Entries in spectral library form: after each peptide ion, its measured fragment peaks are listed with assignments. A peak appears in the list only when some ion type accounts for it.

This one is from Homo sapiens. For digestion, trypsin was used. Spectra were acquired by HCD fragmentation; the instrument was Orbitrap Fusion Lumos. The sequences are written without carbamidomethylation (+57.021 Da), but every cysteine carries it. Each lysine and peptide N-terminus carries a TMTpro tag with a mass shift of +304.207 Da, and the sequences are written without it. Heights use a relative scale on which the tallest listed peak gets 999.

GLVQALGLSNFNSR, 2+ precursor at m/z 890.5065
175.119 341 y1
305.214 310 whole tag
362.236 660 b1
475.320 999 b2
574.389 787 b3
702.447 683 b4
724.338 272 y6
773.485 570 b5
881.999 270 p-NH3 2+
882.495 450 p-NH3 2+ 13C
886.567 334 b6
887.570 354 b6 13C
894.441 505 y8
943.590 299 b7
1078.562 455 y10
1079.565 612 y10 13C
1206.622 638 y11
1305.689 476 y12
Confidence: very high

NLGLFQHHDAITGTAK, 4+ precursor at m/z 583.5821
110.071 123 Imm-H
120.081 146 Imm-F
261.682 74 y2 2+
305.214 97 whole tag
331.712 124 y4-H2O 2+
419.257 224 b1
451.320 999 y1
456.244 371 b9 3+
479.924 331 b10 3+
522.357 692 y2
557.820 107 b7 2+
570.308 77 b13 3+
589.363 393 b3
623.405 120 y3
626.350 118 b8 2+
662.416 140 y4-H2O
680.427 207 y4
683.863 907 b9 2+
702.447 328 b4
719.382 976 b10 2+
763.464 110 y5-H2O
775.924 293 b11 2+
781.474 149 y5
817.442 108 b12-H2O 2+
849.516 103 b5
854.958 92 b13 2+
977.574 194 b6
1114.633 130 b7
Confidence: very high